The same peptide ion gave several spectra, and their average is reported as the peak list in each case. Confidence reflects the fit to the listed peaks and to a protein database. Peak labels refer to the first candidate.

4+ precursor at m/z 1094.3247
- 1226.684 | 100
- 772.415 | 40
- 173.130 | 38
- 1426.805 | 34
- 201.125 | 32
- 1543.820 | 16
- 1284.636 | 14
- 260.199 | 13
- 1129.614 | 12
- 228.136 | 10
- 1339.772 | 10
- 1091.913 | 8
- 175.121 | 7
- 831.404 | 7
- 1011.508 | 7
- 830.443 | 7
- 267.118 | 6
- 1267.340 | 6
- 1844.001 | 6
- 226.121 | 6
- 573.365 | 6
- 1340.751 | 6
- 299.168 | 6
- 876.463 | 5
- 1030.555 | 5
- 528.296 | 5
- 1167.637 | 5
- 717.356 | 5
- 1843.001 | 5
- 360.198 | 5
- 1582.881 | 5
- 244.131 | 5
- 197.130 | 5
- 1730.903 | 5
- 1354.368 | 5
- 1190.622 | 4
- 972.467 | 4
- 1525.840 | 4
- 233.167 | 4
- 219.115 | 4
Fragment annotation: 173.130 is a2; 201.125 is b2; 228.136 is IN internal; 260.199 is y2; 573.365 is y5; 772.415 is y13++; 876.463 is y8; 972.467 is b9-NH3; 1011.508 is y17++; 1267.340 is y34+++; 1284.636 is b13-NH3; 1354.368 is y36+++; 1543.820 is y13; 1843.001 is y33++
Peptide: TVINFDN(deam)AIIAAGSRPIQLPFIPHEDPRIWDSTDALELK
Estimated probability: 0.60
Alternative assignments: TVIN(deam)FDNAIIAAGSRPIQLPFIPHEDPRIWDSTDALELK (0.30)
Localization is not certain.
Source protein: Dihydrolipoyl dehydrogenase (lpdA, P0A9P0) | Position in protein: 134-172 | Taxon: Escherichia coli

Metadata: The analysed material came from Escherichia coli. The data were collected using HCD fragmentation.